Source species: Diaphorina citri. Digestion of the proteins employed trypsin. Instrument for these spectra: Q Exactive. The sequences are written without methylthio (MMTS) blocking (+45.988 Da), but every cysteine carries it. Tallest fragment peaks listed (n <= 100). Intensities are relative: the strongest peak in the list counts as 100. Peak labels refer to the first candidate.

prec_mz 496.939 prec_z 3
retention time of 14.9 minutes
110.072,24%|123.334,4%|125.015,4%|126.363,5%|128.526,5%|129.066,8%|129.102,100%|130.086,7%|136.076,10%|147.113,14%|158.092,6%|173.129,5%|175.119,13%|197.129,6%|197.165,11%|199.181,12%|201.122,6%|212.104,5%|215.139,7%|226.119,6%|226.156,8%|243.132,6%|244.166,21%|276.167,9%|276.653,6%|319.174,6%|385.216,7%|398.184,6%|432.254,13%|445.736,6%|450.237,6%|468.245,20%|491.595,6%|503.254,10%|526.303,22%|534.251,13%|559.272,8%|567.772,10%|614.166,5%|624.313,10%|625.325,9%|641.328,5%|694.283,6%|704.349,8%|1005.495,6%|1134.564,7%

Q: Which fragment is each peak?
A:
| m/z | ion |
|---|---|
| 158.092 | y1-NH3 |
| 175.119 | y1 |
| 319.174 | y3 |
| 432.254 | y4 |
| 445.736 | y8(2+) |
| 503.254 | y9(2+) |
| 567.772 | y10(2+) |
| 624.313 | y11(2+) |
| 1005.495 | y9 |

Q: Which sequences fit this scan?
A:
- KIIEDTNDKLSGR (confidence 0.99)

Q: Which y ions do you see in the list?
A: y1, y3, y4, y8, y9, y10 and y11.

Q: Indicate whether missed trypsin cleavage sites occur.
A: The count is 2, after K1 and K9.

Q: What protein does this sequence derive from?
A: Venom acid phosphatase Acph-1 isoform X1 (LOC103511891, A0A1S3D5S2), residues 300 to 312 (other genes whose proteins hold it: 1).

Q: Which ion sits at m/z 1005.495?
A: Ion y9 is the peak at m/z 1005.495: the last 9 residues (DTNDKLSGR), charge 1+.